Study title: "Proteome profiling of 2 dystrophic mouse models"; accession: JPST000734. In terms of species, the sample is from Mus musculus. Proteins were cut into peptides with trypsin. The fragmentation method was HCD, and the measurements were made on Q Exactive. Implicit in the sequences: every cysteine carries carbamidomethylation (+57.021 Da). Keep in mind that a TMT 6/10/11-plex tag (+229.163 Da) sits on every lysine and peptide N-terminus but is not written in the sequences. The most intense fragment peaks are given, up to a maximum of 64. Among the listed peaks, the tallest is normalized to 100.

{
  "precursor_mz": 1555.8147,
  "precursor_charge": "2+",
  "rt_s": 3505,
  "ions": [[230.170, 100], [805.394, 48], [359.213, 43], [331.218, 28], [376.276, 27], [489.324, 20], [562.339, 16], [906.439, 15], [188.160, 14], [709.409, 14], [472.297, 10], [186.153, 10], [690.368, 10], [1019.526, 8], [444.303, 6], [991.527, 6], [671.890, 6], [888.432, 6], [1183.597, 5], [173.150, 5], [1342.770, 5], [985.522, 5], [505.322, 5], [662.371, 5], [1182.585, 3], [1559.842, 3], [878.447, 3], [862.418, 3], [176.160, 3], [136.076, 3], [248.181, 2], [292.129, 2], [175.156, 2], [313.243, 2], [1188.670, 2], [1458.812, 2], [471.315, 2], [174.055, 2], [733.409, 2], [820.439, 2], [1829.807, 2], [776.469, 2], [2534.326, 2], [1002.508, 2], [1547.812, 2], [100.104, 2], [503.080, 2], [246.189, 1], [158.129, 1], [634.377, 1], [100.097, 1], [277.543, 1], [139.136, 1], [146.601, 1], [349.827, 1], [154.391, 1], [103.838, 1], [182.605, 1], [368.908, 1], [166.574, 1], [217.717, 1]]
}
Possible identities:
  ELW[Dioxidation]DTLYQLETDKFEFGEK | fairly confident, 90%
Elemental formula: C135[13C]12H219N26[15N]3O44
Calculated monoisotopic mass: 3109.6104 Da
Precursor mass error: +1.4 ppm
Matched intensity: 77%
Bond coverage: 13 of 18
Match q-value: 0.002
Source protein: Troponin T, fast skeletal muscle (Tnnt3, Q9QZ47)
Residues: 216-234
Observed mass: 3109.615 Da
Residues whose order the peaks leave open: Q8-D12, F14-E15
Labelled peaks:
tag ion: 230.170
b4: 805.394
b1: 359.213
a1: 331.218
y1: 376.276
y3: 562.339
b5: 906.439
y4: 709.409
b2: 472.297
b3: 690.368
b6: 1019.526
a2: 444.303
a6: 991.527
b5-H2O: 888.432
y7: 1342.770
y6: 985.522
y2: 505.322
a3: 662.371
b7: 1182.585
a5: 878.447
immonium Y: 136.076
internal-YQ: 292.129
y5-H2O: 820.439
internal-KFE: 634.377